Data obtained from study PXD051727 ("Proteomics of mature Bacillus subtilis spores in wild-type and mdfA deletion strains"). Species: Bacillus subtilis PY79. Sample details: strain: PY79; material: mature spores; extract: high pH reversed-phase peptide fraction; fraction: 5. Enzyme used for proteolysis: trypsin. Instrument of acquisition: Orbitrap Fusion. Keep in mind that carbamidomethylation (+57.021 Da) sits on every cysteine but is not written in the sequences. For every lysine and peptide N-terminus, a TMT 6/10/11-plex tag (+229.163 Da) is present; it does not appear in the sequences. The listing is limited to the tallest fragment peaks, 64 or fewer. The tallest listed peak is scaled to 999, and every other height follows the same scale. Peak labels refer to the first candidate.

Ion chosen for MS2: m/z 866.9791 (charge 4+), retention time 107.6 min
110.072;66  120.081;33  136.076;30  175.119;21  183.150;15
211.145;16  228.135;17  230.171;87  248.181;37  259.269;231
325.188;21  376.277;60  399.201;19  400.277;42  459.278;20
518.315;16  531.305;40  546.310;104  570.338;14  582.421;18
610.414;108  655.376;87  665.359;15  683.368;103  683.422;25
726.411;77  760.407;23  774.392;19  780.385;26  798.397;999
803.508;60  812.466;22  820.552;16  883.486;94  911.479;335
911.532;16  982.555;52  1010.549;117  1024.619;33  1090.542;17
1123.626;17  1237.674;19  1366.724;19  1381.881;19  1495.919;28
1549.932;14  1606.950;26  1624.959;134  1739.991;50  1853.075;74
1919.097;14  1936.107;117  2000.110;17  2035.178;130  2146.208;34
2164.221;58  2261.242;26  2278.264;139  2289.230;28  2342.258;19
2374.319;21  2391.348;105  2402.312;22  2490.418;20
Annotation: 175.119 is y1 +R, 570.338 is y5, 683.422 is y6 +L, 812.466 is y7 +E, 911.532 is y8 +V, 1024.619 is y9 +L, 1381.881 is y10 +K, 1495.919 is y11 +N, 1624.959 is y12 +E, 1739.991 is y13 +D, 1853.075 is y14 +L, 2000.110 is y15 +M[Oxidation], 2342.258 is y18 +NEV, 459.278 is b3 +ATG, 546.310 is b4 +S, 683.368 is b5 +H, 798.397 is b6 +D, 911.479 is b7 +L, 1010.549 is b8 +V, 1123.626 is b9 +L, 1237.674 is b10 +N, 1366.724 is b11 +E, 1606.950 is y12-H2O, 1936.107 is y15-CH4SO, 2035.178 is y16-CH4SO, 2164.221 is y17-CH4SO, 2278.264 is y18-CH4SO, 2391.348 is y19-CH4SO, 2490.418 is y20-CH4SO, 665.359 is b5-H2O, 780.385 is b6-H2O, 518.315 is a4, 655.376 is a5, 883.486 is a7, 982.555 is a8, 228.135 is int LN, 110.072 is imm. H, 230.171 is whole tag
Best match: ATGSHDLVLNEVM[Oxidation]LDENKLVELLQGPR
Certainty: confident, 99%
Calculated mass: 3463.8750 Da
Share of listed intensity explained: 76%
Cleavages seen: 21 of 26
Protein match: Putative acyl-CoA dehydrogenase YdbM (ydbM, P96608)
Precursor neutral mass: 3463.887 Da